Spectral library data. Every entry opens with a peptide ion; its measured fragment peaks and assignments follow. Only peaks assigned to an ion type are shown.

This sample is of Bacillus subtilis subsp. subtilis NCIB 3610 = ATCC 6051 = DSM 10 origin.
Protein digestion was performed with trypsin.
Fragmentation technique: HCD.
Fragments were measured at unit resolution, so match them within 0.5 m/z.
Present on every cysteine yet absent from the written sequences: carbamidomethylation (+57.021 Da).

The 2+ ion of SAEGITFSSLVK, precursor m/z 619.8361
246.20 12 y2
260.09 4 a3
270.18 10 b3-H2O
288.17 18 b3
327.13 10 b4-H2O
345.28 31 b4
359.13 9 y3
428.27 4 y4-H2O
430.19 18 a5
440.14 5 b5-H2O
446.20 14 y4
447.09 4 y4 isotope
458.18 5 b5
533.29 32 y5
534.33 8 y5 isotope
680.27 36 y6
681.33 9 y6 isotope
781.35 100 y7
782.42 23 y7 isotope
894.41 13 y8
895.44 5 y8 isotope
951.41 47 y9
952.49 18 y9 isotope
1062.51 7 y10-H2O
1080.55 20 y10
1081.49 13 y10 isotope
ID confidence: 0.99

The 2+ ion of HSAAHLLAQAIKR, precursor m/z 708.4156
225.15 60 b2
278.14 20 b3-H2O
286.19 25 y2-NH3
296.16 37 b3
367.16 39 b4
400.27 32 y7 2+
476.17 20 a5
486.10 23 b5-H2O
504.39 24 b5
639.87 29 y12 2+
686.48 58 y6
699.54 83 p-H2O 2+
799.26 100 y7
800.45 21 y7 isotope
912.50 55 y8 or b9-NH3
1049.49 41 y9
1050.59 34 y9 isotope
1120.76 24 y10
1191.77 25 y11
ID confidence: 0.99

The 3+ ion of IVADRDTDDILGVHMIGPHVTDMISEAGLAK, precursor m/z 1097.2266
213.11 7 b2
218.12 41 y2
331.30 10 y3
388.21 24 y4
389.31 8 y4 isotope
459.20 28 y5
555.28 6 b5
588.23 8 y6
642.75 9 b12 2+
675.29 16 y7
676.17 7 y7 isotope
761.08 100 b14 2+
763.88 12 y15 2+ or y22 3+
788.32 9 y8
791.42 52 b22 3+
826.85 42 b15 2+
883.02 31 b16 2+
919.48 10 y9
920.58 7 y9 isotope
1001.40 40 b9
1002.49 15 b9 isotope
1034.47 8 y10
1078.35 15 b20 2+
1088.61 5 y21 2+
1114.59 15 b10
1135.53 15 y11
1145.58 14 y22 2+
1186.28 23 b22 2+
ID confidence: 0.99

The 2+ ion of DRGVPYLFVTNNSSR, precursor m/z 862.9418
245.12 21 y2-NH3
255.08 21 b2-NH3
272.04 22 b2
301.11 9 a3
312.12 29 b3-NH3
329.08 7 b3
331.07 7 y3-H2O
349.30 7 y3
400.17 17 a4
411.17 15 b4-NH3
428.18 23 b4
446.22 6 y4-NH3
661.16 7 y6-NH3
688.26 7 b6
801.29 10 b7
805.90 100 y14 2+
924.37 7 y8
1030.48 6 b9-NH3
1037.59 9 y9
ID confidence: 0.99

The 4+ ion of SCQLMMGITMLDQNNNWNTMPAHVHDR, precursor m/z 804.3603
248.08 28 b2
290.16 11 y2
376.15 32 b3
377.14 9 b3 isotope
427.15 36 y3
489.13 32 b4
490.11 11 b4 isotope
526.19 19 y4
602.20 10 b5-H2O
620.16 25 b5
621.27 11 b5 isotope
663.20 16 y5
734.24 9 y6 or b6-NH3
796.55 31 y13 2+
808.20 23 b7
831.32 100 y7
832.50 46 y7 isotope
853.48 19 y14 2+
909.31 38 y23 3+
962.40 16 y8
963.40 9 y8 isotope
975.40 55 y16 2+
1004.34 12 b9-H2O
1005.48 10 b9-H2O isotope
1022.29 11 b9
1031.91 41 y17 2+
1063.55 13 y9
1097.19 18 y18 2+
1177.52 16 y10
1178.64 12 y10 isotope
ID confidence: 0.99